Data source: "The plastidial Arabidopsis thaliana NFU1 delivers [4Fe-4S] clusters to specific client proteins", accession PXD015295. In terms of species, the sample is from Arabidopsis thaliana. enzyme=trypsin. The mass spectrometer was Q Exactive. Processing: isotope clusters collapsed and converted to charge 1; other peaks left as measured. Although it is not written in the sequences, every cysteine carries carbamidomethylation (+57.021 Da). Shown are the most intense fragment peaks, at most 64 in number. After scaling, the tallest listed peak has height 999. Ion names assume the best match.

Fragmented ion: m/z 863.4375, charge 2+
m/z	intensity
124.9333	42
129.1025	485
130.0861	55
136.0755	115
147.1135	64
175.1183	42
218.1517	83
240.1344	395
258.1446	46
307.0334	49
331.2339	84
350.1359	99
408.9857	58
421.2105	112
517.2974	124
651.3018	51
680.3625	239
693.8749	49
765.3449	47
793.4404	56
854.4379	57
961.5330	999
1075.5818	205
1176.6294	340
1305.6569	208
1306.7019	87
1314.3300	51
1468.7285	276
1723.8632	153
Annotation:
m/z 129.1025: y1-H2O
m/z 130.0861: y1-NH3
m/z 136.0755: imm Y
m/z 147.1135: y1
m/z 218.1517: y2
m/z 240.1344: b2-H2O
m/z 258.1446: b2
m/z 331.2339: y3
m/z 350.1359: YGE internal
m/z 421.2105: b3
m/z 517.2974: y5
m/z 651.3018: b5
m/z 680.3625: y6
m/z 765.3449: b6
m/z 793.4404: y7
m/z 854.4379: precursor-H2O^2+
m/z 961.5330: y9
m/z 1075.5818: y10
m/z 1176.6294: y11
m/z 1305.6569: y12
m/z 1468.7285: y13
Best hit: EKYETNPALYGELAK, confident, 99%
PTMs: none
Molecular formula: C78H120N18O26
Precursor mass error: -1.0 ppm
Share of listed intensity explained: 89%
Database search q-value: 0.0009
Measured neutral mass: 1724.860 Da